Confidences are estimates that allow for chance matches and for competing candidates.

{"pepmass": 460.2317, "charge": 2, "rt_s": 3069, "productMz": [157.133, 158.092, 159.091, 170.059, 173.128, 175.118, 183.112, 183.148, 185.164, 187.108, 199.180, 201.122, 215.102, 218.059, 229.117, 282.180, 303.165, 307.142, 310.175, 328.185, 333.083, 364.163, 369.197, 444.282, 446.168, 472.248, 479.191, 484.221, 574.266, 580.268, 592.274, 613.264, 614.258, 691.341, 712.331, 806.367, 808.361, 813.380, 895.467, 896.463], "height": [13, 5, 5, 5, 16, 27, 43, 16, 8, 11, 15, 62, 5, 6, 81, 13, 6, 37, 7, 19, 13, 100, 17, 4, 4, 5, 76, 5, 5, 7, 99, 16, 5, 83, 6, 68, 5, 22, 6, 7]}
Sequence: LDVLDGC[+57.0215]K
Assignment confidence: 0.99
Other contenders: -
Mods: carbamidomethylation on C7
Formula: C38H66N10O14S
Bond coverage: 6 of 7
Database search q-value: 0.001
Stretches of unproven order: C7-K8
Marked peaks:
364.163  y3
592.274  y5
691.341  y6
229.117  b2
479.191  y4
806.367  y7
201.122  a2
307.142  y2
328.185  b3
333.083  int. DGC[+57.0215]
187.108  int. DV-CO
310.175  b3-H2O
218.059  int. GC[+57.0215]
574.266  y5-H2O
215.102  int. DV
446.168  int. LDGC[+57.0215]

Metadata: The specimen is from Nitrospira marina Nb-295. The proteins were cleaved with trypsin. Spectra were acquired on Q Exactive.